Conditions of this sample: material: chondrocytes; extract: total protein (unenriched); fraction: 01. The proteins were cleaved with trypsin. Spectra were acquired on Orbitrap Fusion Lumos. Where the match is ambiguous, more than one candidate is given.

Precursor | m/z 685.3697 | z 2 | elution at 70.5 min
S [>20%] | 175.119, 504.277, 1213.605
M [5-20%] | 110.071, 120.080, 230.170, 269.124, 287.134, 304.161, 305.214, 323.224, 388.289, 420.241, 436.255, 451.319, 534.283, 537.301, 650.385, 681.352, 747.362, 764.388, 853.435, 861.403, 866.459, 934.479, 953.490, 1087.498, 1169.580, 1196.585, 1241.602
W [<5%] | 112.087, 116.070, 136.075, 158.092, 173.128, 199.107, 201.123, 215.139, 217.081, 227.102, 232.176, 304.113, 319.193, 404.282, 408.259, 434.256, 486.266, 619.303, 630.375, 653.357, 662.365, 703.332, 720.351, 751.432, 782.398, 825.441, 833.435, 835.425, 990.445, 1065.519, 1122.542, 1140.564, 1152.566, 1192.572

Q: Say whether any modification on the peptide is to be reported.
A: Yes, it bears a TMTpro tag on the N-terminus.

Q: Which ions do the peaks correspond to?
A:
ion	m/z
immonium R-NH3	112.09
y1-NH3	158.09
y1	175.12
y2-NH3	287.13
int TDS	304.11
y2	304.16
tag ion	305.21
a1	408.26
b1	436.26
y4-H2O	486.27
y4	504.28
b2	537.30
y5	619.30
b3	650.39
y6	720.35
b4	751.43
y7	833.44
b5	866.46
y8	934.48
b6	953.49

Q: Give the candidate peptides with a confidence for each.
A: [TMTpro]-MTLTDSIER (prob. 0.99)
Probable co-eluting peptide: [TMTpro]-DNFTAIPEGTNGVEER, 3+, precursor 685.01. Ions: b2 534.28, b3 681.35, y6 703.33, b4 782.40, b5 853.44, y8 861.40, y9 990.45, y10 1087.50